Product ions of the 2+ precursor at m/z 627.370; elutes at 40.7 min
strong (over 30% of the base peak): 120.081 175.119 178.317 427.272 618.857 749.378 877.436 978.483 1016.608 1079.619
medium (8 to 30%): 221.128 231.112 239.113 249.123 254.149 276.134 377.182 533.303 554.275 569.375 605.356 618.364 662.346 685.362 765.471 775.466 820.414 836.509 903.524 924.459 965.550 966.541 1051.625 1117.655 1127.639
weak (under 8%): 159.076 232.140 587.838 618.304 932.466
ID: GTLEAGRPAILR (90%)
Elemental formula: C54H96N18O16
Monoisotopic mass: 1252.7252 Da
Intensity explained: 37%
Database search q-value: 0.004
Precursor neutral mass: 1252.725 Da
Order taken from the database: G1-T2, L3-E4, A5-R7, P8-I10
Peak annotations: 159.076 is b2, 175.119 is y1, 254.149 is b3-H2O, 427.272 is y8++, 569.375 is y5, 618.364 is precursor-H2O++, 618.857 is precursor-NH3++, 685.362 is b7, 765.471 is y7-NH3, 836.509 is y8-NH3, 965.550 is y9-NH3, 966.541 is b10, 1051.625 is a11, 1079.619 is b11
Likely interfering peptide: GAFTGASESTLGR [z=2] - 232.140 is y2, 276.134 is b3, 377.182 is b4, 533.303 is y5, 662.346 is y6, 749.378 is y7, 820.414 is y8, 877.436 is y9, 978.483 is y10

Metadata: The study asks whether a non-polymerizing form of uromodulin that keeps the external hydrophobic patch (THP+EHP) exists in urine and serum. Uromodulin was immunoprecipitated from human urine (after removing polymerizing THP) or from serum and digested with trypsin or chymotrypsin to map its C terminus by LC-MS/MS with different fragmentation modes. Sample conditions: organism: Homo sapiens; method: Orbitrap Fusion Lumos, trypsin digest, EThcD. enzyme=trypsin. Fragmentation = HCD.